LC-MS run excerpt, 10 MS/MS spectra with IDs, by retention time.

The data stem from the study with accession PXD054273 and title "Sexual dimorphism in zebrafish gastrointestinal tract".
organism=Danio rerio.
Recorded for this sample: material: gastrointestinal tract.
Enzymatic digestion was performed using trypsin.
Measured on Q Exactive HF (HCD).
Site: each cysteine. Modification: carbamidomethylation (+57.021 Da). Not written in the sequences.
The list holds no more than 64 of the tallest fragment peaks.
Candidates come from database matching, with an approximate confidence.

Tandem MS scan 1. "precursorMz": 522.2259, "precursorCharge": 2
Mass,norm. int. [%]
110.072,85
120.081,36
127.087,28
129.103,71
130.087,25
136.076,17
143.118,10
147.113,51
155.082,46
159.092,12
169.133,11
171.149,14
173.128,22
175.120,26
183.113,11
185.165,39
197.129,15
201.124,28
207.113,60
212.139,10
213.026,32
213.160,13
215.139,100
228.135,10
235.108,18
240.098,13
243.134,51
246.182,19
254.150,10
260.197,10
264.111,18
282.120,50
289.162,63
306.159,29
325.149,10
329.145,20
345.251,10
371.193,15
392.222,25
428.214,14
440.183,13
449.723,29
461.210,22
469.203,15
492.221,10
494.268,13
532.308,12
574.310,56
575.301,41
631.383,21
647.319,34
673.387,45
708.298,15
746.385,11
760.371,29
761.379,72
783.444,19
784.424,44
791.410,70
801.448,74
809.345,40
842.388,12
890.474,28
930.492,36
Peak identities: {"120.081": "Imm-F", "175.120": "y1", "207.113": "a2", "235.108": "b2", "306.159": "y2", "492.221": "y4", "708.298": "y6", "809.345": "y7"}
Best hit: SFTTDADMR - 0.90
Theoretical neutral mass: 1042.4390 Da
Taxon: Danio rerio
Residues the ladder does not order: S1-F2, T4-D5, A6-D7
Probably co-isolated: LEQVNDVVK, charge 2, m/z 522.29; its peaks: y1 147.113, b2 243.134, y2 246.182, y3 345.251, b3 371.193, y6 673.387, y7 801.448, y8 930.492

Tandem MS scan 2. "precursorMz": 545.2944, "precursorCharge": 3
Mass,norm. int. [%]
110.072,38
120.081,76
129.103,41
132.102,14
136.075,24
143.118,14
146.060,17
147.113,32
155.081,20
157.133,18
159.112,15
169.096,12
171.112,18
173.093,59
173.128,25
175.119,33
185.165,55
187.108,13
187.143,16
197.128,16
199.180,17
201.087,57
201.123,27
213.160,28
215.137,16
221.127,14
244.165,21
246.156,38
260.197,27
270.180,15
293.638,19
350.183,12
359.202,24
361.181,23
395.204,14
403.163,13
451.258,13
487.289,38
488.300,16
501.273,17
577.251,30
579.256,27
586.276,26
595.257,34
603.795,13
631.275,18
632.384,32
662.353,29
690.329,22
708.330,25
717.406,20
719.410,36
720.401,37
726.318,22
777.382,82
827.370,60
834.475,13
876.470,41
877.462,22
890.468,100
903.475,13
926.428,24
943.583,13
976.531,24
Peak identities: {"110.072": "Imm-H", "120.081": "Imm-F", "129.103": "y1-H2O", "136.075": "Imm-Y", "147.113": "y1", "187.108": "y4-NH3^2+", "293.638": "b4^2+", "350.183": "b5^2+", "487.289": "y5", "586.276": "b4", "834.475": "y8"}
Best hit: RYHEITFSIPAATK - 0.90
Theoretical neutral mass: 1632.8624 Da
Taxon: Danio rerio
Residues the ladder does not order: R1-E4, F7-I9, P10-T13

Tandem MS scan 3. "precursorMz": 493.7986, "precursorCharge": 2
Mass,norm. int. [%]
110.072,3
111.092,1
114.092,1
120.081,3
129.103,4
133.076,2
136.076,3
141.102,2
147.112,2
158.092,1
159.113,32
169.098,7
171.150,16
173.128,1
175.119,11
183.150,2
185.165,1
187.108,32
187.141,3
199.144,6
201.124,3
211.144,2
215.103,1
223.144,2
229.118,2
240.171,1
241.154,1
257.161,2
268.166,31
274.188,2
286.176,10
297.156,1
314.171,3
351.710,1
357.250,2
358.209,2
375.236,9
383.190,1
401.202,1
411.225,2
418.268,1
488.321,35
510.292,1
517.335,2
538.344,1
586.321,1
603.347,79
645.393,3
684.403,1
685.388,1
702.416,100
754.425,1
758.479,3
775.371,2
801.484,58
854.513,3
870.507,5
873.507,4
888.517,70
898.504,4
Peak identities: {"129.103": "y1-H2O", "147.112": "y1", "201.124": "a2", "229.118": "b2", "418.268": "y4", "517.335": "y5", "645.393": "y6", "758.479": "y7", "873.507": "y8"}
Best hit: IDIQVASLK - 0.90
Theoretical neutral mass: 985.5808 Da
Taxon: Danio rerio
Residues the ladder does not order: A6-L8

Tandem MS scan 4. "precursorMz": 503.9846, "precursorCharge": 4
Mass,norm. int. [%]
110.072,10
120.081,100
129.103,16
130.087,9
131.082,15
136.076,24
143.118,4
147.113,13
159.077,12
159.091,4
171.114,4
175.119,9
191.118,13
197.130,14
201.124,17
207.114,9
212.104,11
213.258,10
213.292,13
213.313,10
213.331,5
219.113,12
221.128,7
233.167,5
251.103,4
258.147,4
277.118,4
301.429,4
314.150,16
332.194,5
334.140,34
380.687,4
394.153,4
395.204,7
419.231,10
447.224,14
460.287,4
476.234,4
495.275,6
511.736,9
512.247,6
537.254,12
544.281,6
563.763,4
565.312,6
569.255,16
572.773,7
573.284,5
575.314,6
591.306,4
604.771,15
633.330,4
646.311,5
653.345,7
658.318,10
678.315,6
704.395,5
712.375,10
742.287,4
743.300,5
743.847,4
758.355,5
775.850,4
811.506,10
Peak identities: {"110.072": "Imm-H", "120.081": "Imm-F", "129.103": "y1-H2O", "130.087": "y1-NH3", "136.076": "Imm-Y", "147.113": "y1", "191.118": "a2", "212.104": "internal PN", "219.113": "b2", "258.147": "y2-NH3", "332.194": "y3", "334.140": "b3", "419.231": "a4", "447.224": "b4", "460.287": "y4", "511.736": "y8^2+", "537.254": "y9-CH4SO^2+", "544.281": "b5", "569.255": "y9^2+", "572.773": "y10-CH4SO^2+", "575.314": "y5", "604.771": "y10^2+", "646.311": "y11-CH4SO^2+", "658.318": "b6", "678.315": "y11^2+", "712.375": "y6"}
Best hit: FADLPNFADYM(ox)HDKGQK - 0.99
Theoretical neutral mass: 2011.9098 Da
Taxon: Danio rerio
Residues the ladder does not order: F1-A2, Y10-M11, G15-Q16

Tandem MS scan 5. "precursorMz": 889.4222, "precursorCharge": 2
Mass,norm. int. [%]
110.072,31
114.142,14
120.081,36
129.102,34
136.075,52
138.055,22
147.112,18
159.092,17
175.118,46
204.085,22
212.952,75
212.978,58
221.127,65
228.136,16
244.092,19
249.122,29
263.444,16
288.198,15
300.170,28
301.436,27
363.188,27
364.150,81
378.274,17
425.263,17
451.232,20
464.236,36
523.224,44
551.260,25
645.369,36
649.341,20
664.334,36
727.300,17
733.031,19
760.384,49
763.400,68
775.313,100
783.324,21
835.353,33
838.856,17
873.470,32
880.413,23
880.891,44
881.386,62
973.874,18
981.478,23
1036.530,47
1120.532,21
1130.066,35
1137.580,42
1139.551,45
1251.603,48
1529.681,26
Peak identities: {"120.081": "Imm-F", "129.102": "y1-H2O", "136.075": "Imm-Y", "147.112": "y1", "221.127": "a2", "249.122": "b2", "364.150": "b3", "645.369": "y5", "760.384": "y6", "873.470": "y7", "880.413": "parent-H2O^2+", "880.891": "parent-NH3^2+", "881.386": "parent-NH3^2+ isotope", "1036.530": "y8", "1137.580": "y9", "1251.603": "y10", "1529.681": "y12"}
Best hit: TFDYNTYIDEVNRK - 0.99
Theoretical neutral mass: 1776.8319 Da
Taxon: Danio rerio
Residues the ladder does not order: T1-F2, E10-R13

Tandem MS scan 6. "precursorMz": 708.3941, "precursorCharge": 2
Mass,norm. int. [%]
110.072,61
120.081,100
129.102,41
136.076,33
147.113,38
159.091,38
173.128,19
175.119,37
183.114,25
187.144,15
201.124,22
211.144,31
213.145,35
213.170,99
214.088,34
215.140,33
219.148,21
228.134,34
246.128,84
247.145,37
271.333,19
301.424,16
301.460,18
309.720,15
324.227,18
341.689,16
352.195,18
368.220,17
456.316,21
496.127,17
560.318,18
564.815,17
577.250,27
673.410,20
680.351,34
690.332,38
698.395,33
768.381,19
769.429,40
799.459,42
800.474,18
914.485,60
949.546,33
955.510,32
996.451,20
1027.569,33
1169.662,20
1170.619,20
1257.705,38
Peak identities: {"110.072": "Imm-H", "120.081": "Imm-F", "159.091": "Imm-W", "175.119": "y1", "219.148": "a2", "247.145": "b2", "698.395": "y6", "769.429": "y7", "799.459": "b7-H2O", "955.510": "y8"}
Best hit: VFLTWAVTHSVR - 0.90
Theoretical neutral mass: 1414.7721 Da
Taxon: Danio rerio
Residues the ladder does not order: V1-F2, L3-T4, V7-V11

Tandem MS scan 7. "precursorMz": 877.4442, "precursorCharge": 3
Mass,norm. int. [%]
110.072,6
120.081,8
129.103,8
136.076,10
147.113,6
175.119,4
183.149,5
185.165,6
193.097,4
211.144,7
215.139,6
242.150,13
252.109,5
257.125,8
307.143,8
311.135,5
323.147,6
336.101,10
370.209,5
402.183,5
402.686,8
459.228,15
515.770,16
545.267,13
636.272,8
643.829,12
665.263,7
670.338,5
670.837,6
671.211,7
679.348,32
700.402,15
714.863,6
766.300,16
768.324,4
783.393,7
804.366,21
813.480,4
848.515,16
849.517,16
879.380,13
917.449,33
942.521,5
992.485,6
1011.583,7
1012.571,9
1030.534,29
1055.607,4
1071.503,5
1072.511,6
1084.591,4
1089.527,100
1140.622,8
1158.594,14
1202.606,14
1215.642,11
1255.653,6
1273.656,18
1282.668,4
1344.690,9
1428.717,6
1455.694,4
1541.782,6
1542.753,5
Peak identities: {"110.072": "Imm-H", "129.103": "y1-H2O", "147.113": "y1", "183.149": "internal LP-CO", "211.144": "internal LP", "215.139": "internal LT", "242.150": "internal LQ", "252.109": "b2", "257.125": "internal QQ", "307.143": "y2", "323.147": "b3", "370.209": "internal LQQ", "402.183": "b4-H2O", "402.686": "b8^2+", "459.228": "b9^2+", "515.770": "b10^2+", "545.267": "y9^2+", "636.272": "b6", "643.829": "b12^2+", "665.263": "y5", "670.338": "b13-H2O^2+", "670.837": "b13-NH3^2+", "679.348": "b13^2+", "714.863": "b14^2+", "766.300": "y6", "804.366": "b8", "879.380": "y7", "917.449": "b9", "992.485": "y8", "1030.534": "b10", "1071.503": "y9-H2O", "1072.511": "y9-NH3", "1089.527": "y9", "1158.594": "b11", "1202.606": "y10", "1273.656": "y11", "1344.690": "y12", "1428.717": "b14"}
Best hit: HNAPDTPALLQQAALPLLTNEDCK - 0.99
Theoretical neutral mass: 2629.3170 Da
Taxon: Danio rerio
Residues the ladder does not order: H1-N2, P4-T6, P7-A8, N20-D22

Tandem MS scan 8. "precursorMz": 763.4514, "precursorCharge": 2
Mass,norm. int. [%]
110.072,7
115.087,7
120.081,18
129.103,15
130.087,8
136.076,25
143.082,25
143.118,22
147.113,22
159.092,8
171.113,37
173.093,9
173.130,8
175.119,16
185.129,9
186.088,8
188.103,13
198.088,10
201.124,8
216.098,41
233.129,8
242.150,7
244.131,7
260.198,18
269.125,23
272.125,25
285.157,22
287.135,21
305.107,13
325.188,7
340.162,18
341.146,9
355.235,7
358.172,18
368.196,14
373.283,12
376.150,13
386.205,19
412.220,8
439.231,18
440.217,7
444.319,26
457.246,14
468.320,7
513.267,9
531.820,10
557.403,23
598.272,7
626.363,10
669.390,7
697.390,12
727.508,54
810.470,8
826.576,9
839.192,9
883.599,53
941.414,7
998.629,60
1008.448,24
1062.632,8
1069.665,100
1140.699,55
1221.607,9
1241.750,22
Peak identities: {"115.087": "internal AA-CO", "129.103": "y1-H2O", "130.087": "y1-NH3", "143.082": "internal AA", "143.118": "a2", "147.113": "y1", "171.113": "b2", "173.093": "internal TA", "185.129": "internal IA", "186.088": "internal AN", "188.103": "internal NT-CO", "198.088": "internal NT-H2O", "216.098": "internal NT", "244.131": "internal TAA", "260.198": "y2", "269.125": "internal ANT-H2O", "272.125": "internal DGV", "285.157": "b3", "287.135": "internal ANT", "355.235": "internal GIIA", "358.172": "internal ANTA", "368.196": "b4-H2O", "373.283": "y3", "386.205": "b4", "439.231": "b5-H2O", "440.217": "b5-NH3", "444.319": "y4", "457.246": "b5", "557.403": "y5", "669.390": "y14-H2O^2+", "727.508": "y7", "826.576": "y8", "883.599": "y9", "998.629": "y10", "1069.665": "y11", "1140.699": "y12", "1241.750": "y13"}
Best hit: VANTAADGVGIIALLK - 0.99
Theoretical neutral mass: 1524.8875 Da
Taxon: Danio rerio
Residues the ladder does not order: V1-A2, G10-I11

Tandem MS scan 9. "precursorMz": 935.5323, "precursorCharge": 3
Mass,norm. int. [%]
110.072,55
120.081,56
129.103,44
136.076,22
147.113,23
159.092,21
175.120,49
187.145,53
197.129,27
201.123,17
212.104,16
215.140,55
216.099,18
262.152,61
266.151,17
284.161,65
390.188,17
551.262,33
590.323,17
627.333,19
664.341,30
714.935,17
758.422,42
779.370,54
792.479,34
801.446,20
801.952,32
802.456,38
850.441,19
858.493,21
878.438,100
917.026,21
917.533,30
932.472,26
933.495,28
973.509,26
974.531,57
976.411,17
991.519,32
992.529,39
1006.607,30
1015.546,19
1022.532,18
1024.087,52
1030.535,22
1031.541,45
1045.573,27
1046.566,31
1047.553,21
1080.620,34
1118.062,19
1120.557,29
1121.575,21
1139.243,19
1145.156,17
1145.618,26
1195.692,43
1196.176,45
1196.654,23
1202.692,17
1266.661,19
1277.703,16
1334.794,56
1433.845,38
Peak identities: {"136.076": "Imm-Y", "175.120": "y1", "187.145": "a2", "197.129": "b2-H2O", "215.140": "b2", "284.161": "b3-H2O", "627.333": "b6-H2O", "758.422": "b7", "792.479": "y7", "917.026": "y17^2+", "917.533": "y17^2+ isotope", "974.531": "y18^2+", "1006.607": "y9", "1024.087": "y19^2+", "1080.620": "y20^2+", "1145.156": "y21^2+", "1334.794": "y12", "1433.845": "y13"}
Best hit: ITSITELVDANTLVNTLTLGGLVYKR - 0.90
Theoretical neutral mass: 2803.5695 Da
Taxon: Danio rerio
Residues the ladder does not order: I1-T2, S3-T5, A10-L13, N15-L17, T18-L19, G20-K25

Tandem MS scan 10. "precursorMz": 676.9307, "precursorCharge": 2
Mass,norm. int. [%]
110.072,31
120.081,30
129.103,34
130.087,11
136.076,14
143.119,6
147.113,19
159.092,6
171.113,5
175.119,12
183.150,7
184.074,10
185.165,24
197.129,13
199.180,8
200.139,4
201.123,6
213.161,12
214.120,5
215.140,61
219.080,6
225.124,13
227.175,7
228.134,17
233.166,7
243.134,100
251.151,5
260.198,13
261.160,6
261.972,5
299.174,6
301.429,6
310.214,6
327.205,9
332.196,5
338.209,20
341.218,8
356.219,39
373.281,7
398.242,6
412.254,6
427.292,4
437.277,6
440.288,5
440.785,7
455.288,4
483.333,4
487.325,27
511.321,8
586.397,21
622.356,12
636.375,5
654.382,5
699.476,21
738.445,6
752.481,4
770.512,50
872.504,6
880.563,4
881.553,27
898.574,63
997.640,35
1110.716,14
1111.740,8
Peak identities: {"129.103": "y1-H2O", "130.087": "y1-NH3", "147.113": "y1", "185.165": "internal LV-CO", "199.180": "internal LL-CO", "200.139": "internal VQ-CO", "213.161": "internal LV", "214.120": "internal VN", "215.140": "a2", "225.124": "b2-H2O", "227.175": "internal LL", "228.134": "internal VQ", "243.134": "b2", "260.198": "y2", "299.174": "internal VQA", "327.205": "internal LVN", "338.209": "b3-H2O", "341.218": "internal LVQ", "356.219": "b3", "373.281": "y3", "398.242": "internal ALVN", "412.254": "internal LVQA", "427.292": "a4", "437.277": "b4-H2O", "440.288": "internal LVNI", "455.288": "b4", "487.325": "y4", "586.397": "y5", "636.375": "b6-H2O", "654.382": "b6", "699.476": "y6", "770.512": "y7", "881.553": "y8-NH3", "898.574": "y8", "997.640": "y9", "1110.716": "y10"}
Best hit: ELLVQALVNILK - 0.99
Theoretical neutral mass: 1351.8439 Da
Taxon: Danio rerio
Residues the ladder does not order: E1-L2